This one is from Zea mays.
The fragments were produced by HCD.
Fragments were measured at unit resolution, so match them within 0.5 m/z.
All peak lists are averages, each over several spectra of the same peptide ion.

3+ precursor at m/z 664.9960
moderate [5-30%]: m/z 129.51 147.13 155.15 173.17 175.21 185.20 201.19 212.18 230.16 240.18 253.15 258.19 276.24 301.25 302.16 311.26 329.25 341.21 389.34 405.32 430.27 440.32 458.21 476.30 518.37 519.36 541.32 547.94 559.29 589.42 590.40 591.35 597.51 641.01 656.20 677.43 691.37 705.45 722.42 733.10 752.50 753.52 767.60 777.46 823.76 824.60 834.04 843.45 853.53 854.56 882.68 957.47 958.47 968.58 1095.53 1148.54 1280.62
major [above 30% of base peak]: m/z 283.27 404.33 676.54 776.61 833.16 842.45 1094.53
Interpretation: AGTVISLASVHDHDADAGTR
Match probability: 99%
Formula: C82H133N27O31 | Intensity explained: 65%
Peak assignments: 175.21: y1, 276.24: y2, 404.33: y4, 590.40: y6, 705.45: y7, 842.45: y8, 957.47: y9, 1094.53: y10, 547.94: y10²⁺, 597.51: y11²⁺, 1280.62: y12, 641.01: y12²⁺, 676.54: y13²⁺, 733.10: y14²⁺, 776.61: y15²⁺, 833.16: y16²⁺, 882.68: y17²⁺, 230.16: b3, 329.25: b4, 258.19: y2-H2O, 767.60: y15-H2O²⁺, 212.18: b3-H2O, 311.26: b4-H2O, 301.25: a4, 405.32: y4 iso1, 591.35: y6 iso1, 843.45: y8 iso1, 958.47: y9 iso1, 1095.53: y10 iso1